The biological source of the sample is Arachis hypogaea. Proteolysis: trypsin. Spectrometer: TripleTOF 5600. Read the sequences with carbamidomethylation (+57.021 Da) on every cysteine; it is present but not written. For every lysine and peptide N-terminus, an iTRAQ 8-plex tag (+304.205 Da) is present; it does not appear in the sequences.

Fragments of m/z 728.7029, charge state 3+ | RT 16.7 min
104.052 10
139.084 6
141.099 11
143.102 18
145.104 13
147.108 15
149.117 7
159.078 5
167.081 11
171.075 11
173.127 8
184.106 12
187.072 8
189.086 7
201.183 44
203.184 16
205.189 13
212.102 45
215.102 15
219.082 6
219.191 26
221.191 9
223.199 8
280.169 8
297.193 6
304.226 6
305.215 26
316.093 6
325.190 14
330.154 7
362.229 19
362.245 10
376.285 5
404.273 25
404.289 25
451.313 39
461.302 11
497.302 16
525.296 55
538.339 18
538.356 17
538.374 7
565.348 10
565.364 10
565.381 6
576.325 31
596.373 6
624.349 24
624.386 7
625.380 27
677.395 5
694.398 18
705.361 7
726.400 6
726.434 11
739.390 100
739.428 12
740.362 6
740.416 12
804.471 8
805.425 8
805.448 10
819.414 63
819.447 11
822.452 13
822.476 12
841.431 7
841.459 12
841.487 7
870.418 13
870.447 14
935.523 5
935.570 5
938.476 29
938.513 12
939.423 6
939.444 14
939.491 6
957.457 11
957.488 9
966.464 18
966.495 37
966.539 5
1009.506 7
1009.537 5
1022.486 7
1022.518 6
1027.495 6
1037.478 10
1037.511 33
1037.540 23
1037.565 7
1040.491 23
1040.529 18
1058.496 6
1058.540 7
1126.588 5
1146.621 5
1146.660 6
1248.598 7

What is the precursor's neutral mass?
That works out to 2183.087 Da: (m/z − 1.00728) × 3.

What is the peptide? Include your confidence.
GYVDMSTVDADTSSK (99%)

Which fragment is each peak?
y1 at 451.313 | y2 at 538.356 | y3 at 625.380 | y4 at 726.434 | y5 at 841.459 | y8 at 1126.588 | b1 at 362.229 | b2 at 525.296 | b4 at 739.390 | b5 at 870.447 | b6 at 957.457 | b7 at 1058.496 | y7-H2O at 1009.506 | b6-H2O at 939.444 | b7-H2O at 1040.491 | a2 at 497.302 | a3 at 596.373 | M immonium at 104.052